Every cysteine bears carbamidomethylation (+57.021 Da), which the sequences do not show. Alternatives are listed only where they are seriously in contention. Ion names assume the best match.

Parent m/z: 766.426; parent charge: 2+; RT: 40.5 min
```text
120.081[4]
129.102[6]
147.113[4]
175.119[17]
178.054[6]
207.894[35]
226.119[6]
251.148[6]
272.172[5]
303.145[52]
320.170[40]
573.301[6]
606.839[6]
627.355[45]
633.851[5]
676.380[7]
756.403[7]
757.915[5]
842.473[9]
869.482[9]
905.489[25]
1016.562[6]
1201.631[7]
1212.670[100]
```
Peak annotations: 120.081: imm(F); 175.119: y1; 303.145: b2-17; 320.170: b2; 606.839: y12^2; 627.355: y7; 676.380: y13-17^2; 756.403: y8; 757.915: p-17^2; 869.482: y9; 905.489: b7; 1201.631: b11; 1212.670: y12
First choice: YRPFVIEPAAGVGR
Conf.: highly likely, 90%
Calculated mass: 1530.8307 Da; Bond coverage: 6 of 13; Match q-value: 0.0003; Protein: Glycine--tRNA ligase (glyQS, A0A9R0P2W5); Residues: 317-330; Protein's organism: Amycolatopsis mediterranei; Residues whose order the peaks leave open: Y1-R2, P3-V5, P8-G11, V12-G13

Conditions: The sample under study is from Amycolatopsis mediterranei S699. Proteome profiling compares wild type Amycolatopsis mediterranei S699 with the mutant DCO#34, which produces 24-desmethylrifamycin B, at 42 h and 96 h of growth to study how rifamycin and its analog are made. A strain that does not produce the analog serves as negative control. Conditions of this sample: material: cells. Enzyme: trypsin. Source instrument: Q Exactive.